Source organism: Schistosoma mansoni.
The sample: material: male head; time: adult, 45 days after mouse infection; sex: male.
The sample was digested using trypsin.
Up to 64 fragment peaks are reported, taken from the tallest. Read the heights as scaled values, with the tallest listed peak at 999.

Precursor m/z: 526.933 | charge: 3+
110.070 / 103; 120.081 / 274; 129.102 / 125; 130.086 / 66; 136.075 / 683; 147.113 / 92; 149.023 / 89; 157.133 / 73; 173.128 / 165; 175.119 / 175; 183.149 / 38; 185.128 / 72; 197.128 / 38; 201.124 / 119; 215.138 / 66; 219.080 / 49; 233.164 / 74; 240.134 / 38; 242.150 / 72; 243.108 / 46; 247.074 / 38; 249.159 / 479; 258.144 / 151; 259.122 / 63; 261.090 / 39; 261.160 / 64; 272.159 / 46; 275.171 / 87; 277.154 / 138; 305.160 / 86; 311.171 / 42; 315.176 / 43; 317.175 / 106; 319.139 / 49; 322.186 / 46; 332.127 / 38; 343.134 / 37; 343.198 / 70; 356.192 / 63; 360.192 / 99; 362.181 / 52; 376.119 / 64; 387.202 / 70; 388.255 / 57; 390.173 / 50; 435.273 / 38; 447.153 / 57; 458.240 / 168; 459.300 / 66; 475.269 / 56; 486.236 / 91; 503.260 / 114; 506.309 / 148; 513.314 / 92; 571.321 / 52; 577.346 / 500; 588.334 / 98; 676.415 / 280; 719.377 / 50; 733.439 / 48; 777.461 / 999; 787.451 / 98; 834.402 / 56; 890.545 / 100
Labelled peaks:
imm. F: 120.08
y_1-H2O+: 129.10
y_1-NH3+: 130.09
y_1+: 147.11
a_2+: 157.13
b_2+: 185.13
b_3+: 242.15
int AGN: 243.11
y_2-NH3+: 258.14
y_2+: 275.17
int GNF: 319.14
int MEA: 332.13
b_4+: 356.19
y_6++: 360.19
int EDM: 376.12
y_3+: 388.26
int AGNF: 390.17
int DMEA: 447.15
a_5+: 475.27
b_5-NH3+: 486.24
b_5+: 503.26
y_5+: 588.33
y_6+: 719.38
y_7+: 834.40
Best hit: LAGNFLEDMEAIQK 99%
Modified residues: none
Chemical formula: C69H111N17O23S
Calculated mass: 1577.7759 Da
Cleavages seen: 10 of 13
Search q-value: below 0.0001
Neutral mass: 1577.777 Da
Order taken from the database: L1-A2, L6-E7, E10-A11
Probable second peptide in the scan: YLTVAAIFR (2+, m/z 527.31): y_1+ 175.12, b_2+ 277.15, y_2+ 322.19, y_3+ 435.27, y_4+ 506.31, y_5+ 577.35, y_6+ 676.42, y_7+ 777.46, y_8+ 890.55